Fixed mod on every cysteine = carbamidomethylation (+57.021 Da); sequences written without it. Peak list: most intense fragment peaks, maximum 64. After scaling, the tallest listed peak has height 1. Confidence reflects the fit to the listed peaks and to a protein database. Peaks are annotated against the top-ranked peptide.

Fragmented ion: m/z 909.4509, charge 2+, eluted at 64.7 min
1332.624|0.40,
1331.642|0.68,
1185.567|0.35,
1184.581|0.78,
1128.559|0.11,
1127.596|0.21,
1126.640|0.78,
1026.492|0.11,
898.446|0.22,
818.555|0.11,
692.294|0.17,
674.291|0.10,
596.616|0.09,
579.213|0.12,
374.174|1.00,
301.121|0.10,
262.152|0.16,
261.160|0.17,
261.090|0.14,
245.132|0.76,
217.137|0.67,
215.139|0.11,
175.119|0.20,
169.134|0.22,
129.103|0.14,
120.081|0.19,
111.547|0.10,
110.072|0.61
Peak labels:
120.081: imm(F)
175.119: y1
217.137: a2
245.132: b2
261.090: int. ME
261.160: int. IF
262.152: y2
374.174: b3
898.446: y7
1184.581: y10
1331.642: y11
Assignment: LMEIFGTQCSYLLSR
Conf.: 99%
Modified residues: only the fixed ones
Formula: C80H128N20O24S2
Error: +1.1 ppm
Cleavages seen: 7 of 14
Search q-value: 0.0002
From protein: UDP-glucuronosyltransferase 3A1 (UGT3A1, Q6NUS8)
Location: 113-127
Observed mass: 1816.887 Da

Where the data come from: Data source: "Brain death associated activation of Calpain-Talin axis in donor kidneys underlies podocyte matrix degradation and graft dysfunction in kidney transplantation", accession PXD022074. The sample under study is from Homo sapiens. Experimental condition: run type: fraction series; material: kidney cortex biopsy, pooled; fraction: gel slice 13. Peptides were produced with trypsin as the protease. Data acquired on Q Exactive HF.